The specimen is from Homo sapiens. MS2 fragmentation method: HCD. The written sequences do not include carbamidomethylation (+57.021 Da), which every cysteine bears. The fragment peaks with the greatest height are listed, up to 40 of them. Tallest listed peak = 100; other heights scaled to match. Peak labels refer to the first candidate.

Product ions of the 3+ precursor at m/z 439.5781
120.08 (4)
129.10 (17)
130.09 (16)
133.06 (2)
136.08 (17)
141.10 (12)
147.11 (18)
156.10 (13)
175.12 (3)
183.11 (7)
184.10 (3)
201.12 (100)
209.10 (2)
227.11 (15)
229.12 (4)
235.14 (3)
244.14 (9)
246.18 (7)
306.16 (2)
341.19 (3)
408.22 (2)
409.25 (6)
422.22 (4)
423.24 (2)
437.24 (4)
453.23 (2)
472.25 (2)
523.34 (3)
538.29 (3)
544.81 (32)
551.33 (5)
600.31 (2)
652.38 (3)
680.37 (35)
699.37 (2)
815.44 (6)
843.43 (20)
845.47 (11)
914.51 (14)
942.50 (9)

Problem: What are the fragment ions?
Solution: y1 147.11 | y2 246.18 | y3 409.25 | y4 538.29 | y7 845.47 | y7++ 423.24 | y9++ 544.81 | b2 229.12 | b4 472.25 | y1-H2O 129.10 | y1-NH3 130.09 | a2 201.12 | int SR 244.14 | int SRP 341.19 | int PPLE 437.24 | int PPLEYV 699.37 | imm(Y) 136.08

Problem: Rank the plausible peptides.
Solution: DISRPPLEYVK, 99%

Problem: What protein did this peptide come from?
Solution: Sulfotransferase 1A2 (SULT1A2, P50226), residues 6 to 16.

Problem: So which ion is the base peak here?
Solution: The ion a2 gives the peak at m/z 201.12; it corresponds to the first 2 residues (DI), charge 1+, minus CO.